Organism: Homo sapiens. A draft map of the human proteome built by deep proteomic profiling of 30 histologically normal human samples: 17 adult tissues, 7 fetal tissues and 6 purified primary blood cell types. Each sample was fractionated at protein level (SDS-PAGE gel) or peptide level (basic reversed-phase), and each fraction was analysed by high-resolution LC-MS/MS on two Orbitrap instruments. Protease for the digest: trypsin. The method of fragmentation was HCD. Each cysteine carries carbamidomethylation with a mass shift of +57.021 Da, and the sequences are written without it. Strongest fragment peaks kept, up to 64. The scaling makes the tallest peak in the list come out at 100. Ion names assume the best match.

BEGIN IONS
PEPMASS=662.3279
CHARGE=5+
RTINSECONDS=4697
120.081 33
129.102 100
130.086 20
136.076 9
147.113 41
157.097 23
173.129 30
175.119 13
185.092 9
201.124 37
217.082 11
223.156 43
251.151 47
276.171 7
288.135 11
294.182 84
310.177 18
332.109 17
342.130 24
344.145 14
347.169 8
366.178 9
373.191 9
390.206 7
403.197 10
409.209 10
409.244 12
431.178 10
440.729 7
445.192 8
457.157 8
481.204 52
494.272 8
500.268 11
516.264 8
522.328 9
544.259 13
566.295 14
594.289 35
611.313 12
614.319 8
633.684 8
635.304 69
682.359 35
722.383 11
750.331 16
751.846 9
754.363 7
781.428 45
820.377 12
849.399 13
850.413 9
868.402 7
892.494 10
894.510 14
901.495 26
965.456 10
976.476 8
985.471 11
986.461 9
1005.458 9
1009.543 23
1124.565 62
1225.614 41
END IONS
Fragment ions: 147.113 = y1, 294.182 = y2, 409.209 = y3, 635.304 = y5, 750.331 = y6, 849.399 = y7, 986.461 = y8, 614.319 = y10^2+, 751.846 = y12^2+, 820.377 = y13^2+, 251.151 = b2, 366.178 = b3, 481.204 = b4, 594.289 = b5, 722.383 = b6, 390.206 = b7^2+, 440.729 = b8^2+, 129.102 = y1-H2O, 130.086 = y1-NH3, 276.171 = y2-H2O, 868.402 = y14-NH3^2+, 223.156 = a2, 566.295 = a5, 173.129 = int. LS-CO, 201.124 = int. LS, 217.082 = int. SE, 342.130 = int. DPE, 344.145 = int. LDD, 347.169 = int. FAQ, 457.157 = int. DPEN[+0.9840], 494.272 = int. DKLH, 120.081 = imm. F
Possible sequences: {"HLDDLKGTFAQLSELHCDKLHVDPEN[+0.9840]FK": "99%"}
Modifications: deamidation on N26; Formula: C146H223N39O47S; Calculated mass: 3306.5979 Da; Backbone bonds with an ion: 17 of 27; Precursor neutral mass: 3306.603 Da